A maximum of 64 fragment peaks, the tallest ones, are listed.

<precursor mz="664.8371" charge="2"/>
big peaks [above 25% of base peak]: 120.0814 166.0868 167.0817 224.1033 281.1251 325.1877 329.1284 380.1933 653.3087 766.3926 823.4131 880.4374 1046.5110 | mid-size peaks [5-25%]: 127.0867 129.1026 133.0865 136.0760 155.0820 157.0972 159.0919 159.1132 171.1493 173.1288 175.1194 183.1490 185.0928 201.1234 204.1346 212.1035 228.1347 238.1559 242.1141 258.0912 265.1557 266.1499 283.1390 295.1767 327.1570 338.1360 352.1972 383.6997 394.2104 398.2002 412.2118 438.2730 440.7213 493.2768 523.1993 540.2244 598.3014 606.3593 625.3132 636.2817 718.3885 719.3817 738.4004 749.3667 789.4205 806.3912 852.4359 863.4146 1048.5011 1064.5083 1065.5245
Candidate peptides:
* C[+57.0215]PAPNLLGGPSVF, almost certain
Modifications: carbamidomethylation on C1; Molecular formula: C60H93N15O17S; Precursor mass error: +0.1 ppm; Share of listed intensity explained: 74%; Cleavages seen: 9 of 12; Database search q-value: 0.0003; Neutral mass: 1327.660 Da; Order not shown by the fragments: C1-P2, P4-N5, P10-S11
What each peak is:
internal PS-H2O 167.0817
internal GPS-H2O 224.1033
imm(F) 120.0814
b6 653.3087
b9 880.4374
b7 766.3926
b11-H2O 1046.5110
y1 166.0868
b3 329.1284
b8 823.4131
internal PNL 325.1877
internal PAPN 380.1933
internal PS-CO 157.0972
y2 265.1557
b6-NH3 636.2817
b9-NH3 863.4146
internal PAPNL 493.2768
internal PN 212.1035
b7-NH3 749.3667
internal PS 185.0928
a7 738.4004
b5 540.2244
internal PNLL 438.2730
internal PAP 266.1499
internal GPS 242.1141
b8-NH3 806.3912
a6 625.3132
internal GP-CO 127.0867
b2 258.0912
b5-NH3 523.1993
internal GP 155.0820
internal PAPNLL 606.3593
a9 852.4359
internal APN 283.1390
internal NL 228.1347

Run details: The proteins were cleaved with trypsin. MS2 spectra: HCD, acquired on Q Exactive HF.